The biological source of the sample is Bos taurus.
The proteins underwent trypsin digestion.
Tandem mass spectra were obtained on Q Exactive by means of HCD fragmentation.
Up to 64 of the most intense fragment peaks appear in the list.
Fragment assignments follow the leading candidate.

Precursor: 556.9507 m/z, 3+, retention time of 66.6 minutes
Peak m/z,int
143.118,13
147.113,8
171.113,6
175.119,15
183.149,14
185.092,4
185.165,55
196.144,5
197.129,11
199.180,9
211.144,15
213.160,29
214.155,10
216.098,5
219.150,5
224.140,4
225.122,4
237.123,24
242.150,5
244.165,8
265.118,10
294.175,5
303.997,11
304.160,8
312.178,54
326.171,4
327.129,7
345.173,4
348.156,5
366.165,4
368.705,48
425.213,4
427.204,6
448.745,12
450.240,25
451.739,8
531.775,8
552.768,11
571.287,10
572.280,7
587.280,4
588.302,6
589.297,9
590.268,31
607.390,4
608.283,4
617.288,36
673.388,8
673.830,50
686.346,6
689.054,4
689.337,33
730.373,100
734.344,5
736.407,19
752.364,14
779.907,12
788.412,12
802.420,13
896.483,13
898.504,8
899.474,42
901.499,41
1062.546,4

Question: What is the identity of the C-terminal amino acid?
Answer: It is arginine (R).

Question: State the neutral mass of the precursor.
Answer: M = (m/z − 1.00728) × 3 = 1667.830 Da.

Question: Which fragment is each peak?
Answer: [(175.119, "y1+"), (214.155, "a2+"), (224.140, "b2-H2O+"), (225.122, "b2-NH3+"), (242.150, "b2+"), (312.178, "y2+"), (326.171, "b3-NH3+"), (345.173, "y5++"), (348.156, "int. TYT-H2O"), (366.165, "int. TYT"), (427.204, "y3+"), (450.240, "y7++"), (531.775, "y8++"), (588.302, "int. PLVYD"), (589.297, "b5-H2O+"), (590.268, "y4+"), (689.337, "y5+"), (752.364, "b6-H2O+"), (802.420, "y6+"), (899.474, "y7+"), (1062.546, "y8+")]

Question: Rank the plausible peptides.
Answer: QLTYTYPLVYDHR
Posterior probability: 99%

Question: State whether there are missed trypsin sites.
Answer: No missed sites.

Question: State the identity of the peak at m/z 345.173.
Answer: Peak m/z 345.173 -> y5++: the last 5 residues (VYDHR), charge 2+.